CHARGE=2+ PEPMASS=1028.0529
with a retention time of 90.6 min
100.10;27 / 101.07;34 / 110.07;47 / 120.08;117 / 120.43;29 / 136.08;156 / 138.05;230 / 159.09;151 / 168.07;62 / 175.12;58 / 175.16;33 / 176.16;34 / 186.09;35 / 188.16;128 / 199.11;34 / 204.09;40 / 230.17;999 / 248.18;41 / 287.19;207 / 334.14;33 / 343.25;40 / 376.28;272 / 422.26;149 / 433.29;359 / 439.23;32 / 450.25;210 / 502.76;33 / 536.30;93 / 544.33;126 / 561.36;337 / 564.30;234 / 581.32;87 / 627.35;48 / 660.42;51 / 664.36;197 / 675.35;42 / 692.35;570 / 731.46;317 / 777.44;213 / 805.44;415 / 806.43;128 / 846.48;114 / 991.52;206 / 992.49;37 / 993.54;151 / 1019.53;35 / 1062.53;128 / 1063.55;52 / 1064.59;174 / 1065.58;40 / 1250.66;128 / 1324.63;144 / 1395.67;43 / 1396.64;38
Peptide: (tmt)-GYNQLWAFDAVQGK(tmt)
Probability: 0.99
Also possible: none found
PTMs: a TMT 6/10/11-plex tag on the N-terminus and a TMT 6/10/11-plex tag on K14
Chemical formula: C90[13C]8H145N21[15N]2O25
Calculated mass: 2054.0991 Da
Backbone bonds with an ion: 12 of 13
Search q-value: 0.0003
Species: Felis catus
Measured neutral mass: 2054.091 Da
Identified fragments:
230.17,intact tag
692.35,b4
805.44,b5
433.29,y2
561.36,y3
731.46,y5
376.28,y1
564.30,b3
777.44,a5
450.25,b2
287.19,b1
991.52,b6
664.36,a4
1064.59,y8
136.08,imm(Y)
159.09,imm(W)
422.26,a2
1324.63,b9
1250.66,y9
544.33,y3-NH3
120.08,imm(F)
846.48,y6
536.30,a3
660.42,y4
1395.67,b10
1019.53,precursor-NH3^2
186.09,int(QG)
101.07,imm(Q)
334.14,int(AFD)

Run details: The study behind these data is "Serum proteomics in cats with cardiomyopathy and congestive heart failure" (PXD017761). Sample origin: Felis catus. The study looks for serum protein biomarkers of feline primary cardiomyopathy with congestive heart failure. Serum from cats with cardiomyopathy and congestive heart failure, cats with asymptomatic cardiomyopathy and healthy cats was compared by TMT-based quantitative proteomics. Each run is a TMT sixplex pool of five samples plus a pooled internal standard. The sample: material: serum. Digest: trypsin. Note that the instrument was Q Exactive.